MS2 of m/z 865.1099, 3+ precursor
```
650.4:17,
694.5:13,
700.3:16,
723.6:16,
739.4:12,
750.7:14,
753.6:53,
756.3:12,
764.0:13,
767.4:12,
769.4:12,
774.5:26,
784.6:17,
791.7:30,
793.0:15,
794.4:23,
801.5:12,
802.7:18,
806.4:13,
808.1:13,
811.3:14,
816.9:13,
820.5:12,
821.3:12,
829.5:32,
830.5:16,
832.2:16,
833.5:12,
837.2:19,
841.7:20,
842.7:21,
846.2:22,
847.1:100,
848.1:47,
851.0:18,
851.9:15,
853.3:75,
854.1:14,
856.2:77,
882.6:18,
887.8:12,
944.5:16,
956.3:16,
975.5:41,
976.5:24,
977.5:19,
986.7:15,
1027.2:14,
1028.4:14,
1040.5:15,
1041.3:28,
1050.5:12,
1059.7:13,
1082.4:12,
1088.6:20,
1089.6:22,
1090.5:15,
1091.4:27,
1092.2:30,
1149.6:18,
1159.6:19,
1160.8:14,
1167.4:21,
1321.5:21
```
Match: DSPLPQDEPGIGEVALDPIFLGASR
Estimated confidence: fairly high
Modifications: none
Formula: C115H181N29O39
Mass error: +0.3 ppm
Intensity explained: 22%
Bonds covered: 8 of 24
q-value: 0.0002
Source protein: Uncharacterized protein (KP509_37G020300, A0A8T2Q720)
Location: 540-564
Taxon: Ceratopteris richardii
Neutral mass: 2592.308 Da
Fragment assignments: 650.4 -> y6 | 975.5 -> y9 +DPI | 1088.6 -> y10 +L | 1159.6 -> y11 +A | 694.5 -> y13²⁺ +EV | 808.1 -> y16²⁺ +GIG | 856.2 -> y17²⁺ +P | 1149.6 -> b11 | 753.6 -> b15²⁺ | 976.5 -> y9+i | 1160.8 -> y11+i

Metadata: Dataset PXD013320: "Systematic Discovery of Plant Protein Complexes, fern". Organism: Ceratopteris richardii. The sample: run type: fraction series; material: frond extract; extract: native extract, size exclusion chromatography. Proteolytic enzyme: trypsin. Measurements were performed with Orbitrap Fusion as the instrument. Expect fragment mass errors of up to 0.5 m/z.